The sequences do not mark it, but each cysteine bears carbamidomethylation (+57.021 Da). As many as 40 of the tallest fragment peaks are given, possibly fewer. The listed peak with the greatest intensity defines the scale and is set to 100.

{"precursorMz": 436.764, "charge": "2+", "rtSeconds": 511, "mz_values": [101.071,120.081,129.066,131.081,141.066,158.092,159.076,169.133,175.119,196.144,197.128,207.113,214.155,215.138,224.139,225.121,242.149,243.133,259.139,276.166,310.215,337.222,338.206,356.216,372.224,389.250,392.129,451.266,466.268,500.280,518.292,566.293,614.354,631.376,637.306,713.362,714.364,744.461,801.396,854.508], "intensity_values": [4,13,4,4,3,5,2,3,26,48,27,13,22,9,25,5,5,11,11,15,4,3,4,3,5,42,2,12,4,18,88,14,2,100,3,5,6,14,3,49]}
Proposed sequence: QLIELTR (near certain, 99%)
Molecular formula: C38H69N11O12; Calculated monoisotopic mass: 871.5127 Da; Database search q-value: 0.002; Neutral mass: 871.513 Da; Stretches of unproven order: none
Explained peaks: y(5) at 631.376, y(4) at 518.292, y(3) at 389.250, LT-H2O internal at 197.128, y(1) at 175.119, b(2)-H2O at 224.139, a(2) at 214.155, y(4)-H2O at 500.280, y(2) at 276.166, y(6) at 744.461, y(2)-NH3 at 259.139, IE internal at 243.133, LT internal at 215.138, y(3)-NH3 at 372.224, y(1)-NH3 at 158.092, b(2) at 242.149, b(2)-NH3 at 225.121, b(3)-NH3 at 338.206, b(4)-H2O at 466.268, a(1) at 101.071, b(3)-H2O at 337.222, LIE internal at 356.216, y(5)-NH3 at 614.354

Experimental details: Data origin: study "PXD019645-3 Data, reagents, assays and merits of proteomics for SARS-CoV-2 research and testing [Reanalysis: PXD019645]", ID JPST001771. Recorded for this sample: material: cells. enzyme=trypsin. Measured on Orbitrap Fusion Lumos.